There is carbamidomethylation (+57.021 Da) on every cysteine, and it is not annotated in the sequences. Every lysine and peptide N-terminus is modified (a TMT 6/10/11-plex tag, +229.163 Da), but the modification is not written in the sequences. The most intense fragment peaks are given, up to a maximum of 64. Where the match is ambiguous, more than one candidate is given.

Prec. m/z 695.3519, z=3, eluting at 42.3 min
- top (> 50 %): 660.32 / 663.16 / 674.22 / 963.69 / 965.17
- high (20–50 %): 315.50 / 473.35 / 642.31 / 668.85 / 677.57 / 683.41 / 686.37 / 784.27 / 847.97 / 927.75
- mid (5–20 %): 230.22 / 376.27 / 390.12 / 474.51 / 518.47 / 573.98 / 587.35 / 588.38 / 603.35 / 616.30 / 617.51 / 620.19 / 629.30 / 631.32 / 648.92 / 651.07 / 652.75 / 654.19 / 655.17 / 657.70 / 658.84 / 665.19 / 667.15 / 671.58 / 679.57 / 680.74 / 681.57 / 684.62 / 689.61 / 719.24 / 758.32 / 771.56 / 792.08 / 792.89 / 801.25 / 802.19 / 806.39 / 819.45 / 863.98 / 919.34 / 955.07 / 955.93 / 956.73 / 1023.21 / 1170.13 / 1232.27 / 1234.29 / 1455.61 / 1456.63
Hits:
1. CGASNCSGFLGDRPK (prob. 99%)
Modified residues: only the fixed ones
Formula: C81[13C]8H144N24[15N]2O27S2
Calculated monoisotopic mass: 2083.0345 Da
Share of listed intensity explained: 27%
Backbone bonds with an ion: 9 of 14
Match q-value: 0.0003
Protein: Histone-lysine N-methyltransferase NSD2 (NSD2, O96028)
Location: 1193-1207
Protein's organism: Homo sapiens
Precursor neutral mass: 2083.034 Da
Order taken from the database: S4-N5, S7-L10, G11-D12
Fragment matches:
- 315.50: y3++
- 376.27: y1
- 390.12: b1
- 473.35: y2
- 474.51: y2 M+1
- 587.35: b4-H2O
- 603.35: y9++
- 629.30: y3
- 642.31: b10++
- 683.41: y10++
- 689.61: precursor-H2O+++
- 784.27: y12++
- 806.39: b13++
- 819.45: y13++
- 847.97: y14++
- 1455.61: b12
- 1456.63: b12 M+1

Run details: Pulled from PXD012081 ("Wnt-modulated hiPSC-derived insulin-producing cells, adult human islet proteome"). The sample analysed here came from Homo sapiens. Recorded for this sample: run type: fraction series; material: hiPSC-derived pancreatic endocrine cells and adult pancreatic islets (mixed in TMT pool); extract: basic pH reversed-phase peptide fraction. Enzymatic digestion was performed using trypsin. Spectra from Orbitrap Fusion, fragmentation method CID. Expect fragment mass errors of up to 0.5 m/z.